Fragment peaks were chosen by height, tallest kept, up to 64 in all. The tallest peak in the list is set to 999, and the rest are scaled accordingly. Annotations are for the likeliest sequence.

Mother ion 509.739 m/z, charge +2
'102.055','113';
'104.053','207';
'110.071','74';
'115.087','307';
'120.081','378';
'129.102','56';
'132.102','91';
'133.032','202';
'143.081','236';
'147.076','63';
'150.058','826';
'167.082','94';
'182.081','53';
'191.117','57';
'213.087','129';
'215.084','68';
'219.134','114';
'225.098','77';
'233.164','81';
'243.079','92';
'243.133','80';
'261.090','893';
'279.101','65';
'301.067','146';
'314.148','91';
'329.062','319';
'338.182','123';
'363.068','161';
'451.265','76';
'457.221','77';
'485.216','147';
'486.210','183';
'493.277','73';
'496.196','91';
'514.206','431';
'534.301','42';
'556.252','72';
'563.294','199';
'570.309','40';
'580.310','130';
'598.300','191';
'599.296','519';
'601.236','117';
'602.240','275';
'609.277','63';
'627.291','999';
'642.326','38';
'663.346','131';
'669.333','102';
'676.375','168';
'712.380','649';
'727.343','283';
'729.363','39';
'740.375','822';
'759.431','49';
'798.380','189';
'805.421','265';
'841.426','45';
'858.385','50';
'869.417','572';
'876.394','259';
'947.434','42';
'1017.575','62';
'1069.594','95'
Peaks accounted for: 150.058 y1, 279.101 y2, 642.326 y5, 729.363 y6, 876.394 y7, 947.434 y8, 143.081 b2, 514.206 b5, 627.291 b6, 314.148 b6++, 740.375 b7, 869.417 b8, 261.090 y2-H2O, 858.385 y7-H2O, 496.196 b5-H2O, 563.294 b6-CH4SO, 609.277 b6-H2O, 676.375 b7-CH4SO, 805.421 b8-CH4SO, 115.087 a2, 486.210 a5, 599.296 a6, 712.380 a7, 841.426 a8, 225.098 int. SH, 243.133 int. LE, 338.182 int. SHL, 451.265 int. SHLL, 485.216 int. M[Oxidation]SHL, 493.277 int. HLLE, 102.055 imm E, 104.053 imm M, 110.071 imm H
Proposed peptide: AAM[Oxidation]SHLLEM
Match confidence: 99%
PTMs: oxidation on M3
Explained intensity: 69%
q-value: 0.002
Protein match: Prostaglandin reductase 3 (PTGR3, Q8N4Q0)
Location: 314-322
Neutral mass: 1017.463 Da

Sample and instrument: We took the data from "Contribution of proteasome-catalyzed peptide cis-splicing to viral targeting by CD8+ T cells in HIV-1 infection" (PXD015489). The sample was obtained from Homo sapiens. Conditions of this sample: strain: CD4.221 HLA-C*03:03 transfectant; material: B cell line cells; treatment: HIV-1 NL4-3 infection; extract: HLA class I-bound peptides (W6/32 immunoprecipitation). Digestion: none; peptides measured without protease treatment. These spectra were measured on Orbitrap Fusion Lumos.